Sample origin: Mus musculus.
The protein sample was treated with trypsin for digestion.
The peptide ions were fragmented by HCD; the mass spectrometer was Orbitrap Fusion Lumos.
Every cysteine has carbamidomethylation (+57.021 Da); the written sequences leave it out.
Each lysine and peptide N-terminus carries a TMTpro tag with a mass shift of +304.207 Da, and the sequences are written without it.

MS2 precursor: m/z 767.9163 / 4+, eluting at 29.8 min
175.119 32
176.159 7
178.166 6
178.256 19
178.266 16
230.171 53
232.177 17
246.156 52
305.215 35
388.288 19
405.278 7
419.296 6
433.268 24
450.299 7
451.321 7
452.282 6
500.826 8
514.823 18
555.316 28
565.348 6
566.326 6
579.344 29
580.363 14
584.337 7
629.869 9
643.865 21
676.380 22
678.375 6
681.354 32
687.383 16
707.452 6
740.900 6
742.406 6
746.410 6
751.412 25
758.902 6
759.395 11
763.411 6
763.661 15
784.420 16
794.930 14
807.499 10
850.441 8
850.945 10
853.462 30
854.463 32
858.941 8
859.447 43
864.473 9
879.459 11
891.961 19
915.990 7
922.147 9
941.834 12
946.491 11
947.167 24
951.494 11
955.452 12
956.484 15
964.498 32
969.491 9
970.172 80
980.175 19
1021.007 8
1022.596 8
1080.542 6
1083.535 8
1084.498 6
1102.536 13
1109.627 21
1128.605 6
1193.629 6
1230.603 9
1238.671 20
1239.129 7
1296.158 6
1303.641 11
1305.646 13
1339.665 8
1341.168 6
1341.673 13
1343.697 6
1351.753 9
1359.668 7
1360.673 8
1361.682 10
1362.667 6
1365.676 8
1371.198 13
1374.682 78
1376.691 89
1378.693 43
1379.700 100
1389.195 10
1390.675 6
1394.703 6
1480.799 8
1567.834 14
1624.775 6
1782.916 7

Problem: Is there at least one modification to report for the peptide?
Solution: Modifications to report: none.

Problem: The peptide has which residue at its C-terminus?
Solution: Arginine, symbol R.

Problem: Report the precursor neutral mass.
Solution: By the relation M = (m/z − 1.00728) × 4, M is 3067.636 Da.

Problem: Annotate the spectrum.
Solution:
y1 175.119
y2 246.156
cleaved tag 305.215
a1 405.278
b1 433.268
b3++ 514.823
y7++ 555.316
b4++ 579.344
b5++ 643.865
y9++ 676.380
b6-H2O++ 678.375
b6++ 687.383
y10++ 740.900
b7-H2O++ 742.406
b7++ 751.412
precursor-H2O++++ 763.411
precursor-NH3++++ 763.661
y11++ 784.420
b8++ 794.930
y4 807.499
b9-H2O++ 850.441
b9-NH3++ 850.945
internal KYEE 854.463
b9++ 859.447
y17+++ 879.459
y13++ 891.961
b10++ 915.990
b16+++ 941.834
y14++ 956.484
y15++ 1021.007
y6 1022.596
y16++ 1102.536
y7 1109.627
y8 1238.671
y9 1351.753
y10 1480.799
y11 1567.834
y13 1782.916

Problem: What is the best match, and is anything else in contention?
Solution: {"QKYEESQSELESSQKEAR": "99%"}

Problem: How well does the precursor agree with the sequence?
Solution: That is an error of +3.8 ppm, since the calculated m/z is 767.9134.